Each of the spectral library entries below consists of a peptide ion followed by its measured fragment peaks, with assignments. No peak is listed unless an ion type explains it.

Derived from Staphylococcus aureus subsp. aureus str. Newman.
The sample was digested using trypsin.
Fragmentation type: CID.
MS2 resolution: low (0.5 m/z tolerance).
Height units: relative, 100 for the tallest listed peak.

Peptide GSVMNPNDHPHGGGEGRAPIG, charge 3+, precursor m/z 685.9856
226.04 3 b3-H2O
244.13 2 b3
472.25 3 b5-NH3
523.40 5 y16 3+
552.89 6 y12 2+
605.06 10 y18 3+
612.36 2 y13-H2O 2+
621.29 6 y13 2+
638.15 8 y19 3+
735.77 3 y15 2+
784.55 100 y16 2+
841.59 52 y17 2+
870.46 4 y10
907.11 35 y18 2+
956.69 3 y19 2+
1104.60 2 y12
How sure: 99%